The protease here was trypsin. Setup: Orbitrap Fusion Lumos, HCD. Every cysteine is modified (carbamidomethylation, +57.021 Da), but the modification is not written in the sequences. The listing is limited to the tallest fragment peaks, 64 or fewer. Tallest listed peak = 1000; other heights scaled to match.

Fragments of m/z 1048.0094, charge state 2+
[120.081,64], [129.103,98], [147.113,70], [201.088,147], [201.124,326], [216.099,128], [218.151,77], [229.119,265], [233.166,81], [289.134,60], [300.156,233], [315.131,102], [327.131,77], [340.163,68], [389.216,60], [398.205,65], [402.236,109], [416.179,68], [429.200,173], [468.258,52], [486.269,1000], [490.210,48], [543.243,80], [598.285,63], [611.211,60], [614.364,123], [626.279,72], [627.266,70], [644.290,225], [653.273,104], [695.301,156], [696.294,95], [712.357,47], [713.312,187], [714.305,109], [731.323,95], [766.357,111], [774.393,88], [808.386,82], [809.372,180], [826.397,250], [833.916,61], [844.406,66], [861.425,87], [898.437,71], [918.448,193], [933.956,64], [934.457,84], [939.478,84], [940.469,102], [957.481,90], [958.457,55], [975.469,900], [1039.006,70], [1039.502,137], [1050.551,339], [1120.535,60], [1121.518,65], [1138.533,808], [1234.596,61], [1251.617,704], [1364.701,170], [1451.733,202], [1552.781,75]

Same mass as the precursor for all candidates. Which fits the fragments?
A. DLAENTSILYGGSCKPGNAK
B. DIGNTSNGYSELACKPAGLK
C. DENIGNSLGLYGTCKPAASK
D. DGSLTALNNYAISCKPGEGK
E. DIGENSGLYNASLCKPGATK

A

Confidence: high
Interpreted peaks: y5 486.269, y10 975.469, y11 1138.533, y12 1251.617, a2 201.124, b2 229.119, b8-H2O 826.397, b3 300.156, b6 644.290, y14 1451.733, y9 918.448, b7-H2O 713.312, b4 429.200, y13 1364.701, int(AE) 201.088, parent-NH3^2 1039.502, int(NT) 216.099, y6 614.364, b9-NH3 940.469, int(AEN) 315.131, y1-H2O 129.103, b7 731.323, b9 957.481, y7 774.393, y8 861.425, y18^2+i 934.457, b9-H2O 939.478, b5 543.243, y2 218.151, y15 1552.781, b6-H2O 626.279, y17^2 898.437, y1 147.113, parent-H2O^2 1039.006, b6-NH3 627.266, int(AENT) 416.179, int(PGNA) 340.163, b8 844.406, y18^2 933.956, b12 1234.596, y16^2 833.916, y4 389.216, int(CK) 289.134